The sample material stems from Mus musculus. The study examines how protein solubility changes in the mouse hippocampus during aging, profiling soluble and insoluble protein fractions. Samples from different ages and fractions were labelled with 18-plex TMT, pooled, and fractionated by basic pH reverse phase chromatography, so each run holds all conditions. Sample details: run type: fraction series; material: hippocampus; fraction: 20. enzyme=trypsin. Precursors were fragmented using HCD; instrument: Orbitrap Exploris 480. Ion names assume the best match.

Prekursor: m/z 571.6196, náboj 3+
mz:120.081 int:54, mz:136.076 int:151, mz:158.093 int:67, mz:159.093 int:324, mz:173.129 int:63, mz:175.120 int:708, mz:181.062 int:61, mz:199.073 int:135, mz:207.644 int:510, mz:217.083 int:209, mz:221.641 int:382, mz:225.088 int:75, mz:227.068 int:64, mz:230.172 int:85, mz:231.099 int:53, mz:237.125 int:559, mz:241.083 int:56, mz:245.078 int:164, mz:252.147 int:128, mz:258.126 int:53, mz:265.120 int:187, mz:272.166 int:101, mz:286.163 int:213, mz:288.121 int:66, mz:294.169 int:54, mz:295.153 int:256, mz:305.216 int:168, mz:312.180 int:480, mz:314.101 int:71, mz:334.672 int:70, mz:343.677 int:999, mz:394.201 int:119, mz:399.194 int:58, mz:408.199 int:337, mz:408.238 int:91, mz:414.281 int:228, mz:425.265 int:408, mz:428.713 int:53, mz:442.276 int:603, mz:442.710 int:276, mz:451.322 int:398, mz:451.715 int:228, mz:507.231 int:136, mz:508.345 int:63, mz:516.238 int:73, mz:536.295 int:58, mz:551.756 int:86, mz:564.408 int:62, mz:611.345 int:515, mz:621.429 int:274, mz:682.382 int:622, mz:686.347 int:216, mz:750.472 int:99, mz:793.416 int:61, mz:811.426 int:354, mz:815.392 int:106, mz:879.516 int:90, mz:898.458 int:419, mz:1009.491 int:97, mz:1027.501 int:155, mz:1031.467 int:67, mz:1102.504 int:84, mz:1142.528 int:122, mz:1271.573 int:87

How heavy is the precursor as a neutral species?
1711.837 Da, i.e. (m/z − 1.00728) × 3.

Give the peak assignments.
y1-NH3 158.093
immonium W 159.093
y1 175.120
internal-ES-H2O 199.073
internal-ES 217.083
b1 2+ 221.641
internal-ED-H2O 227.068
internal-ED 245.078
internal-AW 258.126
b2 2+ 286.163
internal-SEA 288.121
y2-H2O 294.169
y2-NH3 295.153
cleaved tag 305.216
y2 312.180
b3-H2O 2+ 334.672
b3 2+ 343.677
b4-H2O 2+ 399.194
b4 2+ 408.199
y3-NH3 408.238
a1 414.281
y3 425.265
b1 442.276
b5-H2O 2+ 442.710
b5 2+ 451.715
b6-H2O 2+ 507.231
b6 2+ 516.238
b7 2+ 551.756
y4 611.345
y5 682.382
b3 686.347
y6-H2O 793.416
y6 811.426
b4 815.392
y7 898.458
y8-H2O 1009.491
y8 1027.501
b6 1031.467
b7 1102.504
y9 1142.528
y10 1271.573

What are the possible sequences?
(tmtpro)-HEDESEAWLHR
Conf.: high

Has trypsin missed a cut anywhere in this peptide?
No missed cleavages.

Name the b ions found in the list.
b1, b2, b3, b4, b5, b6 and b7.